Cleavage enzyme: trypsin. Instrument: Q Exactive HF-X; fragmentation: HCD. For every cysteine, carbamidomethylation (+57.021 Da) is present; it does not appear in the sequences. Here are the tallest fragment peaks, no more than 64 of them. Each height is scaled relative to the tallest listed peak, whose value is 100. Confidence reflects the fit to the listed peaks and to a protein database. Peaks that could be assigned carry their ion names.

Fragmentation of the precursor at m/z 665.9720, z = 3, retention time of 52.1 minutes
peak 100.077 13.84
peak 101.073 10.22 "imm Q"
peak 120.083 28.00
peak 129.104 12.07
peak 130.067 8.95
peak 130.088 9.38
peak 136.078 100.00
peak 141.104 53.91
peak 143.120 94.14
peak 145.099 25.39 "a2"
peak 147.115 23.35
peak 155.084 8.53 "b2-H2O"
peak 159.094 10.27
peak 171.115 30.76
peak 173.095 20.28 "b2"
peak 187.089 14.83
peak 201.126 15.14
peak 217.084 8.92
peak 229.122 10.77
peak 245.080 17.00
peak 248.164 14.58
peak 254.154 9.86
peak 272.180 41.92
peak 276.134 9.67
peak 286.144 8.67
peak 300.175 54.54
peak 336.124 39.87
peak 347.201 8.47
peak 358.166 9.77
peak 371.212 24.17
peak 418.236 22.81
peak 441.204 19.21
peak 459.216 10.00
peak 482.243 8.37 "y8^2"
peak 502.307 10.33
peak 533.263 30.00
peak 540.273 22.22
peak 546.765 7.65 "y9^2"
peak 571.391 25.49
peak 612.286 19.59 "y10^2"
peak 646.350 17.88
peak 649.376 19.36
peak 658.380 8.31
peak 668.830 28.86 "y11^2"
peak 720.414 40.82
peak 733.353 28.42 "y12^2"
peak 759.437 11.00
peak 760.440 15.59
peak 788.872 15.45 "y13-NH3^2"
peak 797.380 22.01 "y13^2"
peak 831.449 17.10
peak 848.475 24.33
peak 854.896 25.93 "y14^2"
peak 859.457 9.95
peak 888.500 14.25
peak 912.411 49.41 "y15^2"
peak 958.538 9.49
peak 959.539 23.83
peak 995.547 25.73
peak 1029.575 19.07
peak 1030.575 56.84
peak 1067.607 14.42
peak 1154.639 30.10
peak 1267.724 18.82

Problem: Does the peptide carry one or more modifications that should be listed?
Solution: No, there is none to report.

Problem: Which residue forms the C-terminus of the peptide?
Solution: That is arginine (R).

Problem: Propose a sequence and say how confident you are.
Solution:
#1 ATDDQELMEAVSEDMRR 0.99

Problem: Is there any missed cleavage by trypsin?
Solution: No cut occurred after R16, so the count is 1.